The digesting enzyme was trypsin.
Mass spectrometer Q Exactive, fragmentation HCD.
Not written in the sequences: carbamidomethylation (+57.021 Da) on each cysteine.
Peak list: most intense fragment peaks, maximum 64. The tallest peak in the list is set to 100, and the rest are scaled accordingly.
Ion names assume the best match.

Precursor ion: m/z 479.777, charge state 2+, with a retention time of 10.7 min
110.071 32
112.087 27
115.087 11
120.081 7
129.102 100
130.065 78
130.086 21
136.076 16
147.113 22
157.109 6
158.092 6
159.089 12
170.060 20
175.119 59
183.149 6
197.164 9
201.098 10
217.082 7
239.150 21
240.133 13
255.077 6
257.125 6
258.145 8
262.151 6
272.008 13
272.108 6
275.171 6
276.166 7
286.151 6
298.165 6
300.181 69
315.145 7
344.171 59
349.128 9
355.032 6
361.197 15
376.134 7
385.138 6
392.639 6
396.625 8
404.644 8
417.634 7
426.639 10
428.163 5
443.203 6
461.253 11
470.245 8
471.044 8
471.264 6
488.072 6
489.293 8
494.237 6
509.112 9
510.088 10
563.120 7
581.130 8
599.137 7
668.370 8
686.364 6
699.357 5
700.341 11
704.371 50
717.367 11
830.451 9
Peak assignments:
y1: 147.113
y2: 275.171
y3: 461.253
y5: 717.367
y6: 830.451
y1-H2O: 129.102
y1-NH3: 130.086
y2-NH3: 258.145
y5-NH3: 700.341
p-NH3^2+: 471.264
immonium W: 159.089
Putative peptide: KIQQWQK
How sure: 60%
Other possibilities: KLQQWQK, probability 30%
Mass alone cannot separate the I and L versions.